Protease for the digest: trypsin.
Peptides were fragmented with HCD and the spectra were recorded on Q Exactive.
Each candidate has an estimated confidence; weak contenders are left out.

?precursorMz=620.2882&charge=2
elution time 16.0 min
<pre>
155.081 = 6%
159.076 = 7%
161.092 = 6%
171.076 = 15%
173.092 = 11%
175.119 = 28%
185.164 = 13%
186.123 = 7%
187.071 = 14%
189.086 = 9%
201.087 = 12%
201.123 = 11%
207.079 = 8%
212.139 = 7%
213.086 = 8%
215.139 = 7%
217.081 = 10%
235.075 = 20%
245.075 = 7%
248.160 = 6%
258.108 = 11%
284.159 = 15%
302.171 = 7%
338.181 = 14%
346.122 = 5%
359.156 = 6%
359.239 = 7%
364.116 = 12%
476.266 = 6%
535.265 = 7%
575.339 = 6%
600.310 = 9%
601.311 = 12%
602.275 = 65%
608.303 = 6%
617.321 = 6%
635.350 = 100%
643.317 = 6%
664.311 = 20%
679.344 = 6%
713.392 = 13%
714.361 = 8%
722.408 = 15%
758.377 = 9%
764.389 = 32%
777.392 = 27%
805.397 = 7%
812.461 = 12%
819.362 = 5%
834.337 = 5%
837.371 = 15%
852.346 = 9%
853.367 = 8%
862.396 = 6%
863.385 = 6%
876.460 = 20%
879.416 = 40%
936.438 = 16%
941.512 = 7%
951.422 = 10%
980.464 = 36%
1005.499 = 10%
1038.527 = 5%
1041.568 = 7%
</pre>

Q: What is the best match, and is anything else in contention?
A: M(+15.99)SEVLEM(+15.99)VNR (firm)

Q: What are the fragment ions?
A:
m/z 175.119: y(1)
m/z 777.392: y(6)
m/z 664.311: y(5)
m/z 235.075: b(2)
m/z 876.460: y(7)
m/z 171.076: b(2)-CH4SO
m/z 713.392: y(6)-CH4SO
m/z 812.461: y(7)-CH4SO
m/z 364.116: b(3)
m/z 1005.499: y(8)
m/z 951.422: b(8)
m/z 600.310: y(5)-CH4SO
m/z 852.346: b(7)
m/z 207.079: a(2)
m/z 535.265: y(4)
m/z 834.337: b(7)-H2O

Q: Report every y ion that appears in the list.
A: y1, y4, y5, y6, y7 and y8.

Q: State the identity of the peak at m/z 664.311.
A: m/z 664.311 is assigned as y(5), that is, the last 5 residues (EMVNR), charge 1+.

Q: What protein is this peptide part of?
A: non-specific serine/threonine protein kinase (LOC104236293, A0A1U7XNH6, Nicotiana sylvestris), residues 360 to 369 (not unique: other genes encoding it, 1).

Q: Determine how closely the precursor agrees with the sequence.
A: The m/z should be 620.2890 in theory, so the error is -1.3 ppm.